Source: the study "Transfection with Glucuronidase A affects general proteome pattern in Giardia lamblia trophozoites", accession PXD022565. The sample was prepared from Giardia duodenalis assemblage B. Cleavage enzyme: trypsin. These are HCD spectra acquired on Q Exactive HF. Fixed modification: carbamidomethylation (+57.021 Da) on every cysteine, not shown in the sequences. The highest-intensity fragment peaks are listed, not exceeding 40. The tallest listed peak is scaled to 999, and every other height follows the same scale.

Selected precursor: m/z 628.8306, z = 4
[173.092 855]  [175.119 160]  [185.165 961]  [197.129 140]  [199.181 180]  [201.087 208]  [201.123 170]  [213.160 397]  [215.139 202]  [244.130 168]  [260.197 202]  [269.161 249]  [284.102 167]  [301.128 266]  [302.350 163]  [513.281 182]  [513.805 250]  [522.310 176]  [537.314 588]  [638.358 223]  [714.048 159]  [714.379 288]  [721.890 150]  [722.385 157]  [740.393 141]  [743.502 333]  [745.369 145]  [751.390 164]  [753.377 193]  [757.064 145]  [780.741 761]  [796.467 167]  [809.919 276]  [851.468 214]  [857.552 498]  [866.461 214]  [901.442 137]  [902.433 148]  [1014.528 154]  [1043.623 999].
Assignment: TAAEIASHLLGSMIEHNVFSTRK (high, 90%)
Theoretical neutral mass: 2511.2904 Da
Error: +1.2 ppm
Matched intensity: 31%
Backbone bonds with an ion: 8 of 22
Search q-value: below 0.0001
Neutral mass: 2511.293 Da
What each peak is: 173.09 b2 | 244.13 b3 | 638.36 y5 | 714.05 y19³⁺ | 714.38 y19³⁺ iso1 | 753.38 y13²⁺ | 757.06 y20³⁺ | 780.74 y21³⁺ | 809.92 y14²⁺ | 851.47 y7 | 866.46 y15²⁺